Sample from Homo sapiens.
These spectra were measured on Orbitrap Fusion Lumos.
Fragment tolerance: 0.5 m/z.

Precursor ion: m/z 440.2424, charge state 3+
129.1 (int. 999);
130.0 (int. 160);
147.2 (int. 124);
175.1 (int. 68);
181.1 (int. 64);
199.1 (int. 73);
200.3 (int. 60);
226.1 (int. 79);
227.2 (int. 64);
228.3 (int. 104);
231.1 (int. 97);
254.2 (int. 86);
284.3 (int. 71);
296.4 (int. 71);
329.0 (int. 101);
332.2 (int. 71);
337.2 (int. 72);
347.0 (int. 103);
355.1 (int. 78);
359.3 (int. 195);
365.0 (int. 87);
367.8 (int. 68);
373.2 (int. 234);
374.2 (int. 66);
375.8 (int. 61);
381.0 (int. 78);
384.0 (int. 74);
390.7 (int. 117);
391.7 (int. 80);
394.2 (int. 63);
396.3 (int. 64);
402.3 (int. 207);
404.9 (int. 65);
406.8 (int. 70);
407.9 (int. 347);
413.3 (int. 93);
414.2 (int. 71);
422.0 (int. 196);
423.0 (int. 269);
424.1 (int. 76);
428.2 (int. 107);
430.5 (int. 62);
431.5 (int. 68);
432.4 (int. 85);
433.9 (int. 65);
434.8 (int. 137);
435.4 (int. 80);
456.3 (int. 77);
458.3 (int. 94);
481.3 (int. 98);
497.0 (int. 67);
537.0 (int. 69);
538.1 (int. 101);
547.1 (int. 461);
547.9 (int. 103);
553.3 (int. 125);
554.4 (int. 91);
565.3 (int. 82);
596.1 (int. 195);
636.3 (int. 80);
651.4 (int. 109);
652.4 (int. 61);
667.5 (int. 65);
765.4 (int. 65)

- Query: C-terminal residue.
  K, that is, lysine.

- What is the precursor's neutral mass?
  Applying (m/z − 1.00728) × 3 yields 1317.705 Da.

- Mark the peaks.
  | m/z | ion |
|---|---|
| 129.1 | y1-H2O |
| 147.2 | y1 |
| 226.1 | b2 |
| 373.2 | y3 |
| 374.2 | y3 13C |
| 390.7 | b7^2 |
| 407.9 | precursor-H3PO4^3 |
| 497.0 | y8^2 |
| 547.1 | y10-H3PO4^2 or y9^2 |
| 596.1 | y10^2 |
| 651.4 | b6 |
| 652.4 | b6 13C |
| 667.5 | y6-H3PO4 |
| 765.4 | y6 |

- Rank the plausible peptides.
  KPTVKPKS[Phospho]PEK - 0.99

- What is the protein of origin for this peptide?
  Probable E3 ubiquitin-protein ligase HECTD4 (HECTD4, Q9Y4D8), residues 3374 to 3384.

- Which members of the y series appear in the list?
  y1, y3, y6, y8 and y10.

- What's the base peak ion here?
  m/z 129.1, ion y1-H2O, the last residue (K), charge 1+ after loss of water.